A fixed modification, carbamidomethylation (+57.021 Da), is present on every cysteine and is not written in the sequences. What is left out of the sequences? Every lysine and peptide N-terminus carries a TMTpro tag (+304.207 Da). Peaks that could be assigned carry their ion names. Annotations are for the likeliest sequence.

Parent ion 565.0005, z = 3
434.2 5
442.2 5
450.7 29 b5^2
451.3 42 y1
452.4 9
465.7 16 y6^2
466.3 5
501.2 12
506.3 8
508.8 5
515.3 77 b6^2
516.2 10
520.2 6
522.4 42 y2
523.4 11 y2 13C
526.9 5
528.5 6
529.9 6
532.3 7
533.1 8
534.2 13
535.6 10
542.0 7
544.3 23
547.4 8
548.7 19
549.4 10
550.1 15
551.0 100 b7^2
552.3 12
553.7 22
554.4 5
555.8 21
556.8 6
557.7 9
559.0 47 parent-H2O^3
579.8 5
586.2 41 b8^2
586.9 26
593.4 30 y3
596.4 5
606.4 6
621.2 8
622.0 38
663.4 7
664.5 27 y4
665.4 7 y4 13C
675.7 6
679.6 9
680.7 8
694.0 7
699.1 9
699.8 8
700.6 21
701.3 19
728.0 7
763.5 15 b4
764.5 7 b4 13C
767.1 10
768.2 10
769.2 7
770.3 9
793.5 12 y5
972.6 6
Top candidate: FTPLHEAAAK 99%
Molecular formula: C66[13C]14H127N15[15N]4O20; Monoisotopic mass: 1691.9856 Da; Precursor mass error: -3.5 ppm; Backbone bonds with an ion: 6 of 9; Observed mass: 1691.980 Da; Order taken from the database: F1-L4

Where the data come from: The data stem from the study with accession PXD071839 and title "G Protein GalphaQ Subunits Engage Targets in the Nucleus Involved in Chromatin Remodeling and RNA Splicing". Sample species: Homo sapiens. Cleaved with trypsin. The fragmentation method was CID, and the measurements were made on Orbitrap Fusion. MS2 resolution: low (0.5 m/z tolerance).